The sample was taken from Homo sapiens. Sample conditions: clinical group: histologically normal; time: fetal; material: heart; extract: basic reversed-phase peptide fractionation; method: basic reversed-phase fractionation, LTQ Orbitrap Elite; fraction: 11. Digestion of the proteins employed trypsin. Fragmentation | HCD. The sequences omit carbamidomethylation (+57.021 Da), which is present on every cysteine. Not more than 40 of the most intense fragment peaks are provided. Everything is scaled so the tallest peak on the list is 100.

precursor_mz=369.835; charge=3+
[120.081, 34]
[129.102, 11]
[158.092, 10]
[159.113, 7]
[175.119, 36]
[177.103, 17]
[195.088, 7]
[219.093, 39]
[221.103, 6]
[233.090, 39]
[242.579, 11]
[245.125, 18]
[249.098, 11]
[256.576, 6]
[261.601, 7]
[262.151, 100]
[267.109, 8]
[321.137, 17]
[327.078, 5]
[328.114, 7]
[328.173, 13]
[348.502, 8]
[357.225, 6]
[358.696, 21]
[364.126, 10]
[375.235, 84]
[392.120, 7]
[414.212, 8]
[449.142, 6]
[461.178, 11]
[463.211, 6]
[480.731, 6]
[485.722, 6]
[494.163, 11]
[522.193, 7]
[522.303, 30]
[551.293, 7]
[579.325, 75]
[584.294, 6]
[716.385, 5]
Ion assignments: 120.081 (F immonium), 158.092 (y1-NH3), 175.119 (y1), 195.088 (int(HG)), 245.125 (y2-NH3), 249.098 (int(EH-H2O)), 262.151 (y2), 267.109 (int(EH)), 328.114 (b3-CH4SO), 348.502 (precursor-CH4SO+++), 357.225 (y3-H2O), 358.696 (y6++), 375.235 (y3), 414.212 (y7-H2O++), 480.731 (y8++), 522.193 (b5-CH4SO), 522.303 (y4), 579.325 (y5), 716.385 (y6)
Best match: M(+15.99)DEHGFISR
Est. probability: 99%
Lower-ranked matches: none in contention
Modifications: oxidation on M1
Elemental formula: C46H70N14O16S
Theoretical neutral mass: 1106.4815 Da
Share of listed intensity explained: 66%
Bond coverage: 7 of 8
Source protein: Heat shock protein beta-3 (HSPB3, Q12988)
Taxon: Homo sapiens
Order not fixed by the main ion series: D2-E3